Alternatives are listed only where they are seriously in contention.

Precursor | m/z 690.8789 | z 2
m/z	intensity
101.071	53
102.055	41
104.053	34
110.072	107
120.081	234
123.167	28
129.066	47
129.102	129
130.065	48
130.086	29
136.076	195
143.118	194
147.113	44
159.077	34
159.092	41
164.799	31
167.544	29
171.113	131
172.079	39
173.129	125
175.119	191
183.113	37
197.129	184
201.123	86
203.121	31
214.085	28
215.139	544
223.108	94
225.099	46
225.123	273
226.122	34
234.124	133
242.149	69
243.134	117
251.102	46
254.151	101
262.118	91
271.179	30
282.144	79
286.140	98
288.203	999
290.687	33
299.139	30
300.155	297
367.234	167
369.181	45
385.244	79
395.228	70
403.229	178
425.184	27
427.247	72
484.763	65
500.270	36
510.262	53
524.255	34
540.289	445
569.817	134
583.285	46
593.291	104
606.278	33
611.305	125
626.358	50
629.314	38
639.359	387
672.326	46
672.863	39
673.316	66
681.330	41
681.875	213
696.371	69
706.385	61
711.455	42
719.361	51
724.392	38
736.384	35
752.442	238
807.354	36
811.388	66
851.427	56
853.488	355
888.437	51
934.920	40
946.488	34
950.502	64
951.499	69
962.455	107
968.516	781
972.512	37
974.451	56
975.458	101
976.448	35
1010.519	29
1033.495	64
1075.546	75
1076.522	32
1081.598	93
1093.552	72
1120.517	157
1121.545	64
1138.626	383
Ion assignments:
ion	m/z
y1	175.119
y2	288.203
y3	403.229
y4	540.289
y5	639.359
y6	752.442
y7	853.488
y7(2+)	427.247
y8	968.516
y8(2+)	484.763
y9	1081.598
y10	1138.626
y10(2+)	569.817
y11(2+)	626.358
b2	243.134
b3	300.155
b6	629.314
b10	1093.552
y2-NH3	271.179
y8-H2O	950.502
b2-H2O	225.123
b3-H2O	282.144
b4-H2O	395.228
b6-H2O	611.305
b7-H2O	724.392
b10-H2O	1075.546
a1	102.055
a2	215.139
precursor-H2O(2+)	681.875
LG-CO internal	143.118
LG internal	171.113
GID internal	286.140
imm(H)	110.072
y8-H2O iso1	951.499
Suggested sequence: ELGIDTLVHDIR
Match probability: 99%
Modified residues: none
Formula: C60H101N17O20
Matched intensity: 63%
Backbone bonds with an ion: 11 of 11
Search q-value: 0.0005
Precursor neutral mass: 1379.743 Da

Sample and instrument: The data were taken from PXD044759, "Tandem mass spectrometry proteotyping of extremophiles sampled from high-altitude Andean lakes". Cells grown in liquid culture; proteins loaded on SP3 beads, reduced, alkylated and trypsin-digested; peptides analysed by shotgun LC-MS/MS on a Q Exactive HF. Sample details: organism: unclassified Chromatiaceae bacterium; strain: isolate SS13; material: cells. Protein digestion was performed with trypsin. Measurements were performed with Q Exactive HF as the instrument.